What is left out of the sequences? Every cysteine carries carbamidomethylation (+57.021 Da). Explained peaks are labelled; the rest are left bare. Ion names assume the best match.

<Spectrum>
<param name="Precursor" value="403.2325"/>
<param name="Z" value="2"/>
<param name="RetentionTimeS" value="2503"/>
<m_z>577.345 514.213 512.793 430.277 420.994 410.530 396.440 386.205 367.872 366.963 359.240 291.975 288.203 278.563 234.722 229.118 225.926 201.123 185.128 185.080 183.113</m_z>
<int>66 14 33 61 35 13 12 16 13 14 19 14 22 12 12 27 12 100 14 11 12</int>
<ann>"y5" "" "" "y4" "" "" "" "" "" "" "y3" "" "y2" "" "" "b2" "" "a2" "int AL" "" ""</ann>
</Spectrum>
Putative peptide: DLFAALR
Confidence: probable
Competing matches: DLFAIAR (unlikely)
Modifications: none
Chemical formula: C37H60N10O10
Theoretical neutral mass: 804.4494 Da
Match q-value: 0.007
From protein: VASt domain-containing protein (CTHT_0038360, G0S8K0)
Residues: 917-923
Measured neutral mass: 804.450 Da

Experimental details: The sample was prepared from Thermochaetoides thermophila. Sample details: material: purified mitochondrial complex I. Proteolysis: trypsin. Spectra from Orbitrap Fusion Lumos, fragmentation method HCD.